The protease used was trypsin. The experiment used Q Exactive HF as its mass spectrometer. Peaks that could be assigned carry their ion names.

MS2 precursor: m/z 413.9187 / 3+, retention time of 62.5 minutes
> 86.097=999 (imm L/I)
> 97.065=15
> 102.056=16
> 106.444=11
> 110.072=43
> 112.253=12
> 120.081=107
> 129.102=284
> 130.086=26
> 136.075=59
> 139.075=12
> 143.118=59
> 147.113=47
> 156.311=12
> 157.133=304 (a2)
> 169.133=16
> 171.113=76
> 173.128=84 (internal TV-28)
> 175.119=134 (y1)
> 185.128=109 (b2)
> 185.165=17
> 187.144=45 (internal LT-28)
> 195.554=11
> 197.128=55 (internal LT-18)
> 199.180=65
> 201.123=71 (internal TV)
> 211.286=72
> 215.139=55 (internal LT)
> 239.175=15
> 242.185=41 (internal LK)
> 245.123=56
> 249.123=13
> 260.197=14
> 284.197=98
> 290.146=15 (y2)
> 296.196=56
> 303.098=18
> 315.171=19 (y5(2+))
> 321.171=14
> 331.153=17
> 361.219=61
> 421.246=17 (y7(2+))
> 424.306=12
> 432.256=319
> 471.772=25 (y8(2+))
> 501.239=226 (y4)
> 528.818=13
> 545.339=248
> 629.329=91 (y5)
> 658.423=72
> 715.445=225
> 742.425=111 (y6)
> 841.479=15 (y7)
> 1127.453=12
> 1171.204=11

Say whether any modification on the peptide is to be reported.
No, there is none to report.

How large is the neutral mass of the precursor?
1238.734 Da, from (m/z − 1.00728) × 3.

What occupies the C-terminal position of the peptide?
Residue: arginine (R).

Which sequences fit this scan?
AILTVLKPNDR, firm